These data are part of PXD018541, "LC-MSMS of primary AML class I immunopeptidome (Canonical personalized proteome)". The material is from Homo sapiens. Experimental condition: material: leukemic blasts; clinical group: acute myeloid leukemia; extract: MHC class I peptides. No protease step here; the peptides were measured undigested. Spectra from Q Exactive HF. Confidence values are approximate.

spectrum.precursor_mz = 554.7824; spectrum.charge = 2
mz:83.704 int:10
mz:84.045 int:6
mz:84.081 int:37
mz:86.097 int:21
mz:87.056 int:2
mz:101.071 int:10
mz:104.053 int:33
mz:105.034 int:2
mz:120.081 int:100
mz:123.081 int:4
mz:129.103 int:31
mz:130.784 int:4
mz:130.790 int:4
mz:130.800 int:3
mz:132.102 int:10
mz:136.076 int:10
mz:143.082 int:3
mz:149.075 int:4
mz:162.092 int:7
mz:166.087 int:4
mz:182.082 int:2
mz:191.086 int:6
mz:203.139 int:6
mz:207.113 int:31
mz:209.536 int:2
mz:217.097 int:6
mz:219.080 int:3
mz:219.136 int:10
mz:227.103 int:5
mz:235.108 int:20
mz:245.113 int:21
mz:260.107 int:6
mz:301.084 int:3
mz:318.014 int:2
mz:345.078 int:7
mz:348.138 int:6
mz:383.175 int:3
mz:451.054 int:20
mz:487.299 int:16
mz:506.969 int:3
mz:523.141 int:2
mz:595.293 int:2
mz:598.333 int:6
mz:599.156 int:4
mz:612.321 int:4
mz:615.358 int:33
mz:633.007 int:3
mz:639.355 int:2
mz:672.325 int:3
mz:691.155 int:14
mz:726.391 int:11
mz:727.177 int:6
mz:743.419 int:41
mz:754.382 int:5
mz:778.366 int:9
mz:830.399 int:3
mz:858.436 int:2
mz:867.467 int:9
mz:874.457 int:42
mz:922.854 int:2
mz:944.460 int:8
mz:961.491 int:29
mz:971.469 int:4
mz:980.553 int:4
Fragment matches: 132.102 (y1), 203.139 (y2), 487.299 (y4), 615.358 (y5), 743.419 (y6), 874.457 (y7), 961.491 (y8), 235.108 (b2), 778.366 (b6), 598.333 (y5-NH3), 726.391 (y6-NH3), 944.460 (y8-NH3), 217.097 (b2-H2O), 348.138 (b3-H2O), 207.113 (a2), 191.086 (internal-SM-CO), 219.080 (internal-SM), 260.107 (internal-MQ), 84.045 (Q-NH3 immonium), 86.097 (L/I immonium), 101.071 (Q immonium), 104.053 (M immonium), 120.081 (F immonium)
Ranked matches:
* FSMQQRQAL (0.99)
Formula: C47H77N15O14S | Calculated mass: 1107.5495 Da | Error: +0.7 ppm | Share of listed intensity explained: 63% | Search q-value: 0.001 | From protein: Myeloperoxidase (MPO, P05164) | Position in protein: 686-694 | Protein's organism: Homo sapiens